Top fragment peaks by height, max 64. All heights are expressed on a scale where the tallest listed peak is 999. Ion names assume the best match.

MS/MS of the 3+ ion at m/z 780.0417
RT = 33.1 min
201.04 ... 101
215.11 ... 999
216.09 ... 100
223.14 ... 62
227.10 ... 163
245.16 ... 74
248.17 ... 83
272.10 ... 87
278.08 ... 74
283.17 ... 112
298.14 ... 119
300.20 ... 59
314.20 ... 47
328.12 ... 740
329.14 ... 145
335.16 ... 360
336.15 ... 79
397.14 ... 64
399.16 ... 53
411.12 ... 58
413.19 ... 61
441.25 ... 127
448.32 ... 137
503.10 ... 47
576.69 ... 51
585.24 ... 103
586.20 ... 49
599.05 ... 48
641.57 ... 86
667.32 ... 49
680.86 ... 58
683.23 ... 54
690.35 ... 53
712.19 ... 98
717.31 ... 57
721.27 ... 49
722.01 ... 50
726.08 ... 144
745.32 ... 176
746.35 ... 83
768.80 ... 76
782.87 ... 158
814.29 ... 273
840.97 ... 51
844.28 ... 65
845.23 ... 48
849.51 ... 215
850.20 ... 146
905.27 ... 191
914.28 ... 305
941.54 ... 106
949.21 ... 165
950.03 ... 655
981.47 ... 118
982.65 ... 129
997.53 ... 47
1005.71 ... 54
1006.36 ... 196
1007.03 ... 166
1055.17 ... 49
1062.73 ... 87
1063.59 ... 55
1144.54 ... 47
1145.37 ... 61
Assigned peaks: 215.11 [b2]; 328.12 [b3]; 335.16 [y3]; 914.28 [y15++]; 814.29 [y13++]; 849.51 [y14++]; 1006.36 [y17++]; 745.32 [y6]; 949.21 [y16++]; 448.32 [y4]; 441.25 [b4]; 981.47 [y8]; 585.24 [y5]; 1062.73 [y18++]; 641.57 [y10++]; 248.17 [y2]; 746.35 [y6 isotope]; 844.28 [y7]; 300.20 [a3]; 586.20 [y5 isotope]; 721.27 [y11++]; 1144.54 [y9]
First choice: DVLLAEAANC[+57.0215]HYHVC[+57.0215]HISTK (secure)
Modified residues: carbamidomethylation on C10 and carbamidomethylation on C15
Monoisotopic mass: 2337.0994 Da
Matched intensity: 52%
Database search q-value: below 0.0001
Order taken from the database: D1-V2, A8-N9, T19-K20

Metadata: Sample species: Bacillus subtilis subsp. subtilis NCIB 3610 = ATCC 6051 = DSM 10. The sample: strain: NCIB 3610; material: pellicle biofilm cells; time: 32 h. Digested with trypsin. Precursors were fragmented using HCD. Expect fragment mass errors of up to 0.5 m/z.